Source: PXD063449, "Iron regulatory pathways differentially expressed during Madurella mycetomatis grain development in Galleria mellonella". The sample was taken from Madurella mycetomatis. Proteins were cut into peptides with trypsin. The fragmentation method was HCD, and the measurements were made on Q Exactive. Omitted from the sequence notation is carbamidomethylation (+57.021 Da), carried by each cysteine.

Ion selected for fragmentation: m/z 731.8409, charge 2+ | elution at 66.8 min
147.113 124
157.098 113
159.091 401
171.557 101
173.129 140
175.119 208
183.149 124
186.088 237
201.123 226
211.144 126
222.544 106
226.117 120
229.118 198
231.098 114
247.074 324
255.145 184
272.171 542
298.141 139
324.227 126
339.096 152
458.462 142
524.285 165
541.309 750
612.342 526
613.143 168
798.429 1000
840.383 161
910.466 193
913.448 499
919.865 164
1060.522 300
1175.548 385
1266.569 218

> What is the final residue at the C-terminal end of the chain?
Residue: arginine (R).

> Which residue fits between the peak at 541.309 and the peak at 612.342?
They sit 71.033 apart, and that matches alanine (A) (residue mass 71.037).

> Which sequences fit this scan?
GVMDFDWAPATPR
Match confidence: 99%

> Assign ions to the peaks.
157.098 -> b(2), 159.091 -> imm(W), 175.119 -> y(1), 247.074 -> internal MD, 255.145 -> y(2)-NH3, 272.171 -> y(2), 524.285 -> y(5)-NH3, 541.309 -> y(5), 612.342 -> y(6), 798.429 -> y(7), 913.448 -> y(8), 1060.522 -> y(9), 1175.548 -> y(10)

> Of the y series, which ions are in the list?
y1, y2, y5, y6, y7, y8, y9 and y10.

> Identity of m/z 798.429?
It is y(7) at m/z 798.429: the last 7 residues (WAPATPR), charge 1+.

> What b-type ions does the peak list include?
b2.

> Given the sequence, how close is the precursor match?
Compared with the calculated m/z (731.8428), the error amounts to -2.6 ppm.